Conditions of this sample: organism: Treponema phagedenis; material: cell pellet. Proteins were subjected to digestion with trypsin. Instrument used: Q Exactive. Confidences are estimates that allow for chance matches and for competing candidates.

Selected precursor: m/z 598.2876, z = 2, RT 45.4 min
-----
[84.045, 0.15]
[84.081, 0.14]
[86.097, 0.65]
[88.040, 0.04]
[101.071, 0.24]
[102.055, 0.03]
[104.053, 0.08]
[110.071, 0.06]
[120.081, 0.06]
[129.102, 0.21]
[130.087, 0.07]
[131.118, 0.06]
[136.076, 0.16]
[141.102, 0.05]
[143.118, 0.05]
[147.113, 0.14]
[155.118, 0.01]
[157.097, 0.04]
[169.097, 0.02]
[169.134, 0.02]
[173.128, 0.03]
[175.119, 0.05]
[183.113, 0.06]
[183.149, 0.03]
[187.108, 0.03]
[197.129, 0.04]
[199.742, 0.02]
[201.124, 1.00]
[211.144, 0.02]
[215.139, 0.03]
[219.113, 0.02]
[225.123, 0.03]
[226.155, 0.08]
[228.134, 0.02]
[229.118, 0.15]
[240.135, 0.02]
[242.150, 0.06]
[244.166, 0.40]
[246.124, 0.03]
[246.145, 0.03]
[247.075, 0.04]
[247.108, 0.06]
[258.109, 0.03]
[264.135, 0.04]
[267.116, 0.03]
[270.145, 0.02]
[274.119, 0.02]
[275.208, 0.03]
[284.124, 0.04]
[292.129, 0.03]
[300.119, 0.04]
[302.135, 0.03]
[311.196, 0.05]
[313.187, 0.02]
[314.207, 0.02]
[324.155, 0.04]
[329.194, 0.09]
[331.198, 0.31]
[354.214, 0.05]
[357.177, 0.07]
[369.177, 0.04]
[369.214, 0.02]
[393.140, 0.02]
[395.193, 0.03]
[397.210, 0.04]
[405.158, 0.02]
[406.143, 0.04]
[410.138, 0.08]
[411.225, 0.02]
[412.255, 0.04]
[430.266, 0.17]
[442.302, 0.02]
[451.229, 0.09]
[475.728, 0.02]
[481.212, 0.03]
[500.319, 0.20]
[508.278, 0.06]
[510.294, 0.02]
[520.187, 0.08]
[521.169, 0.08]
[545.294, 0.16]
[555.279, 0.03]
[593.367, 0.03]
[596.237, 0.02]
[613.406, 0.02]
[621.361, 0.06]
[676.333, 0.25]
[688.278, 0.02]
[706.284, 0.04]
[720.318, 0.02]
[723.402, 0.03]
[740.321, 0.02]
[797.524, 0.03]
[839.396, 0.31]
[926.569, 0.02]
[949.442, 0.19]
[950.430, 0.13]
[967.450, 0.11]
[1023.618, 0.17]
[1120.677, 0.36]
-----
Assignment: DIQYMDVSPK, 50%; EVQYMDVSPK, 45%
More than one sequence is compatible with the scan.
Neutral mass: 1194.561 Da
Annotated peaks (top candidate): 201.124 [a2]; 86.097 [L/I immonium]; 244.166 [y2]; 331.198 [y3]; 839.396 [y7]; 676.333 [y6]; 101.071 [Q immonium]; 129.102 [y1-H2O]; 949.442 [y8-H2O]; 430.266 [y4]; 545.294 [y5]; 136.076 [Y immonium]; 84.045 [Q-NH3 immonium]; 229.118 [b2]; 147.113 [y1]; 84.081 [K-NH3 immonium]; 950.430 [y8-NH3]; 967.450 [y8]; 226.155 [y2-H2O]; 104.053 [M immonium]; 410.138 [int. YMD]; 357.177 [b3]; 130.087 [y1-NH3]; 242.150 [int. IQ]; 412.255 [y4-H2O]; 284.124 [int. DVS-H2O]; 264.135 [int. QY-CO]; 247.075 [int. MD]; 88.040 [a1]; 302.135 [int. DVS]; 292.129 [int. QY]; 187.108 [int. VS]; 313.187 [y3-H2O]; 169.097 [int. VS-H2O]